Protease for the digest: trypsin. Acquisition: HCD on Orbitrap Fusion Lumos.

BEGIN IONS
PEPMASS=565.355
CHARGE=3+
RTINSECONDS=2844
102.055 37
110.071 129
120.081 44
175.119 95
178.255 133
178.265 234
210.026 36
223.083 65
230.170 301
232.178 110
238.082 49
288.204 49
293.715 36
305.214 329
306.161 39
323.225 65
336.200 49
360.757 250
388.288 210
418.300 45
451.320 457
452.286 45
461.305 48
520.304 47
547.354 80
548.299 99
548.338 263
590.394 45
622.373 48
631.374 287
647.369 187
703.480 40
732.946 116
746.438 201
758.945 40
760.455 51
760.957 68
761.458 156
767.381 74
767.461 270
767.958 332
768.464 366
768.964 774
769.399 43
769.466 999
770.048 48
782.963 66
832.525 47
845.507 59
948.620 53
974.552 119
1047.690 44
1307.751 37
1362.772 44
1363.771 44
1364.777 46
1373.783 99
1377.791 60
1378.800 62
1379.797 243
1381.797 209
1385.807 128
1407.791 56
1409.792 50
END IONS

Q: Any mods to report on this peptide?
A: Yes, modified as follows: a TMTpro tag on the N-terminus and a TMTpro tag on K9.

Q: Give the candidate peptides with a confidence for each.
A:
1) [TMTpro]-NEVVVELRK[TMTpro]	99%

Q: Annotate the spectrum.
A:
y1	451.320
y3^2	360.757
y5	948.620
y6	1047.690
b2	548.299
b3	647.369
b4	746.438
b5	845.507
b6	974.552
b8^2	622.373
y2-NH3	590.394
y3-NH3	703.480
y4-NH3	832.525
a2	520.304
immonium E	102.055
cleaved tag	305.214

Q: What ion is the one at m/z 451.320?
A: mz=451.320; ion=y1; description=the last residue (K), charge 1+

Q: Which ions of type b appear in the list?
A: b2, b3, b4, b5, b6 and b8.